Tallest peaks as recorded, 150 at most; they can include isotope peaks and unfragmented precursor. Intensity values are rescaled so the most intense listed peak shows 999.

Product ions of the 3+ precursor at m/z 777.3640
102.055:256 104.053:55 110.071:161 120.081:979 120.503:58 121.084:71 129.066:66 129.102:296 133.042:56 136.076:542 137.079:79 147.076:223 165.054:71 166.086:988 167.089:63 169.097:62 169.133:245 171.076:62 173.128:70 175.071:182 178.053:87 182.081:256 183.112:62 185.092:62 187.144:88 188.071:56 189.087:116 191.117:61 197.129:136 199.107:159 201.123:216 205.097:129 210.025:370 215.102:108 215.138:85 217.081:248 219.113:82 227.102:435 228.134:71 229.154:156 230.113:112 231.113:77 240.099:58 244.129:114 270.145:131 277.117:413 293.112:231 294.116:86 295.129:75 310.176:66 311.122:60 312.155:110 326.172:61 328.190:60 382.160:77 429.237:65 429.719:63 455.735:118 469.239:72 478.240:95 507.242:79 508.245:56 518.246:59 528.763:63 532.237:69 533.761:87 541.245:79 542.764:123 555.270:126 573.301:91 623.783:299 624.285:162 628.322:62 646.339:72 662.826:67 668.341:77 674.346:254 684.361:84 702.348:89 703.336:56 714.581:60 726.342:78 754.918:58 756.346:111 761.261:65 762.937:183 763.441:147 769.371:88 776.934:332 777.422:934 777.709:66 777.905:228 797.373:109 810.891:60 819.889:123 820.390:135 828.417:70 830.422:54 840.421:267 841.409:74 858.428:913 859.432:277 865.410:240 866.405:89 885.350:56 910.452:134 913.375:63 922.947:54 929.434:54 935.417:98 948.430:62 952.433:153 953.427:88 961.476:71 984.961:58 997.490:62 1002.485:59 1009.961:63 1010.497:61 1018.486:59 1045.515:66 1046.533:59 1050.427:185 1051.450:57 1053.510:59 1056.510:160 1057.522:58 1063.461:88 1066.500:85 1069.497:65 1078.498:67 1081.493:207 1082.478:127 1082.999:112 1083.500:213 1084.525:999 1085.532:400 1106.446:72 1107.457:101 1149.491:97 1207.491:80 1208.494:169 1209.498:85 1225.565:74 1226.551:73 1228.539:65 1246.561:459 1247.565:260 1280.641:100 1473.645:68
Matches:
  SSLERTPSPEPVDKDFYSEF (confidence 0.99)
PTMs: none
Chemical formula: C104H152N24O37
Bond coverage: 13 of 19
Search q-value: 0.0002
Order not shown by the fragments: L3-R5, P7-S8, K14-D15, F16-Y17
Interpreted peaks:
* 102.055 = immonium E
* 120.081 = immonium F
* 121.084 = immonium F 13C
* 136.076 = immonium Y
* 137.079 = immonium Y 13C
* 147.076 = a2
* 166.086 = y1
* 167.089 = y1 13C
* 169.133 = int PV-CO
* 173.128 = int SL-CO
* 175.071 = b2
* 183.112 = int SL-H2O
* 185.092 = int PS
* 189.087 = int SE-CO
* 197.129 = int PV
* 199.107 = int TP
* 201.123 = int SL
* 215.102 = int VD
* 217.081 = int SE
* 227.102 = int PE
* 244.129 = int DK
* 270.145 = b3-H2O
* 277.117 = y2-H2O
* 295.129 = y2
* 312.155 = int PVD
* 326.172 = int EPV
* 382.160 = y3
* 429.719 = b8 2+
* 469.239 = b9-H2O 2+
* 478.240 = b9 2+
* 533.761 = b10-H2O 2+
* 542.764 = b10 2+
* 573.301 = b5
* 623.783 = y10 2+
* 624.285 = y10 2+ 13C
* 674.346 = b6
* 702.348 = int PVDKDF
* 810.891 = b15-H2O 2+
* 819.889 = b15 2+
* 820.390 = b15 2+ 13C
* 840.421 = b8-H2O
* 841.409 = b8-NH3
* 858.428 = b8
* 859.432 = b8 13C
* 935.417 = y7
* 948.430 = y16-H2O 2+
* 1009.961 = b18-NH3 2+
* 1018.486 = b18 2+
* 1050.427 = y8
* 1066.500 = b10-H2O
* 1069.497 = y18-H2O 2+
* 1078.498 = y18 2+
* 1082.999 = b19 2+
* 1083.500 = b19 2+ 13C
* 1084.525 = b10
* 1085.532 = b10 13C
* 1149.491 = y9
* 1228.539 = y10-H2O
* 1246.561 = y10
* 1247.565 = y10 13C
* 1280.641 = b12

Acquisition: Sample source (organism): Homo sapiens. Sample conditions: material: prefrontal cortex, sarkosyl-insoluble filament extract; clinical group: FTLD-TDP type C; extract: sarkosyl-insoluble, chymotrypsin digest; fraction: 2. The digest was prepared with chymotrypsin. Instrument and fragmentation method: Q Exactive Plus, HCD.